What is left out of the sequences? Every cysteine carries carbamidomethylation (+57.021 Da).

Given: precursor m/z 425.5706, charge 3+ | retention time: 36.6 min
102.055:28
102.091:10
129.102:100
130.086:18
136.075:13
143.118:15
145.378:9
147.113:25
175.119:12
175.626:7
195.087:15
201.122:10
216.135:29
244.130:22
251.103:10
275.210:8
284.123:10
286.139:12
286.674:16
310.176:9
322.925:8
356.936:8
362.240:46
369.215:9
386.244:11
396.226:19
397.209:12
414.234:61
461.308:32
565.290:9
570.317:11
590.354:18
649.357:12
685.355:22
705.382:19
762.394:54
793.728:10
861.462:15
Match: KDGIVGDEVSKK (99%)
PTMs: none
Calculated mass: 1273.6878 Da
Bonds covered: 9 of 11
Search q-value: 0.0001
From protein: Peroxisomal membrane protein PEX14 (PEX14, P53112)
Protein positions: 56-67
Precursor neutral mass: 1273.690 Da
Order not fixed by the main ion series: K1-D2, G3-I4
Peak assignments:
- y1-H2O, 129.10
- b4, 414.23
- y7, 762.39
- y3, 362.24
- y4, 461.31
- a2, 216.14
- imm E, 102.06
- y1, 147.11
- b2, 244.13
- b7, 685.36
- b4-H2O, 396.23
- y6, 705.38
- y5, 590.35
- y1-NH3, 130.09
- y5-H2O^2+, 286.67
- y8, 861.46
- b4-NH3, 397.21
- int(DGI), 286.14
- b6, 570.32
- b3-NH3, 284.12
- y11-NH3^2+, 565.29
- y2, 275.21

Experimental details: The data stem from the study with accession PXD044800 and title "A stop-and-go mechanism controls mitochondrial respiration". Sample source (organism): Saccharomyces cerevisiae. The sample: material: mitochondria. Protein digestion was performed with trypsin. The instrument used was Orbitrap Exploris 480.